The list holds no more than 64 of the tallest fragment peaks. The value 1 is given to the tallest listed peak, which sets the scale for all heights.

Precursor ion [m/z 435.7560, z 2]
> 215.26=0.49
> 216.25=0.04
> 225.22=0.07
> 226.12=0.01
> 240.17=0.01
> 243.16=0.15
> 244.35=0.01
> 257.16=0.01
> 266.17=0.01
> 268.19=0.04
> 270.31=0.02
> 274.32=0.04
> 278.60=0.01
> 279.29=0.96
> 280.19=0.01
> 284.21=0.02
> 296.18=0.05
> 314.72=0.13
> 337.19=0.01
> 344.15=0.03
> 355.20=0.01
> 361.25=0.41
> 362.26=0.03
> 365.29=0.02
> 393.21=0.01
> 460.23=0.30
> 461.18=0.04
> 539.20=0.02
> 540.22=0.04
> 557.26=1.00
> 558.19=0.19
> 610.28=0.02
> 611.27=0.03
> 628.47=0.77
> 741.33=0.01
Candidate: EIAPVSVR
How sure: 99%
Runners-up: none found
Elemental formula: C38H67N11O12; Matched intensity: 94%; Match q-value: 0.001; From protein: Cystathionine beta-lyase MetC (metC, O31632); Location: 383-390; Stretches of unproven order: E1-I2, V7-R8
Fragment ions:
> 215.26=0.49 (a2)
> 216.25=0.04 (?)
> 225.22=0.07 (b2-18)
> 226.12=0.01 (?)
> 240.17=0.01 (?)
> 243.16=0.15 (b2)
> 244.35=0.01 (?)
> 257.16=0.01 (?)
> 266.17=0.01 (?)
> 268.19=0.04 (?)
> 270.31=0.02 (?)
> 274.32=0.04 (y2)
> 278.60=0.01 (?)
> 279.29=0.96 (y5^2)
> 280.19=0.01 (?)
> 284.21=0.02 (?)
> 296.18=0.05 (b3-18)
> 314.72=0.13 (y6^2)
> 337.19=0.01 (?)
> 344.15=0.03 (y3-17)
> 355.20=0.01 (?)
> 361.25=0.41 (y3)
> 362.26=0.03 (y3 13C)
> 365.29=0.02 (?)
> 393.21=0.01 (?)
> 460.23=0.30 (y4)
> 461.18=0.04 (y4 13C)
> 539.20=0.02 (?)
> 540.22=0.04 (y5-17)
> 557.26=1.00 (y5)
> 558.19=0.19 (y5 13C)
> 610.28=0.02 (?)
> 611.27=0.03 (y6-17)
> 628.47=0.77 (y6)
> 741.33=0.01 (?)

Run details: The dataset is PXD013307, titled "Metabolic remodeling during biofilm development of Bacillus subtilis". This sample is of Bacillus subtilis subsp. subtilis NCIB 3610 = ATCC 6051 = DSM 10 origin. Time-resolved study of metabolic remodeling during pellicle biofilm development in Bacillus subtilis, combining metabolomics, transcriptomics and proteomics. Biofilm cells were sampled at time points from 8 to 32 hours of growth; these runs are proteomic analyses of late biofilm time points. Recorded for this sample: strain: NCIB 3610; material: pellicle biofilm cells; time: 28 h. Protease for the digest: trypsin. Spectra were acquired by HCD fragmentation. Expect fragment mass errors of up to 0.5 m/z.